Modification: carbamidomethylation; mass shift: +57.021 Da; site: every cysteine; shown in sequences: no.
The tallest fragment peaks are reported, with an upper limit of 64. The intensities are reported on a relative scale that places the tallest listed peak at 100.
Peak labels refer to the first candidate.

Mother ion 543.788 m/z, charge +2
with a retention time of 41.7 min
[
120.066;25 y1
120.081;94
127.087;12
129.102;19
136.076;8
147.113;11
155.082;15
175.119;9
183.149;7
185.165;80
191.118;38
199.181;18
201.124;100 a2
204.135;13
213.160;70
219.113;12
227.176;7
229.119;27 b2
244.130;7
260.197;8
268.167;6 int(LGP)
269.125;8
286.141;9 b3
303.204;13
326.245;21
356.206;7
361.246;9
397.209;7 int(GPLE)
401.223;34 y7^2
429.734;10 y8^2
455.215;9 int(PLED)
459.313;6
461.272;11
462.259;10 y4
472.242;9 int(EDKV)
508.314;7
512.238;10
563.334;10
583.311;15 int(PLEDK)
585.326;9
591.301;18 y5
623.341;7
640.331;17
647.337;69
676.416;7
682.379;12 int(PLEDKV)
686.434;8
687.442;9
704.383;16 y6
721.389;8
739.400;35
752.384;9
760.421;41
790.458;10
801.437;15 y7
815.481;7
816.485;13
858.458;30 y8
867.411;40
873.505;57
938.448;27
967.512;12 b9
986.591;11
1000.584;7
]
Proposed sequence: DLGPLEDKVT
ID confidence: very strong
Elemental formula: C47H79N11O18
Calculated monoisotopic mass: 1085.5605 Da
Matched intensity: 28%
Bond coverage: 6 of 9
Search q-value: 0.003
Precursor neutral mass: 1085.561 Da
Peptide ends: one end was not made by the enzyme

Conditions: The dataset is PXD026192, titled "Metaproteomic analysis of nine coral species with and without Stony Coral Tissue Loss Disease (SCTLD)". Conditions of this sample: organism: Dichocoenia stokesii; material: coral nubbin (tissue with skeleton). Proteins were subjected to digestion with trypsin. Analysis was carried out on Orbitrap Fusion Lumos.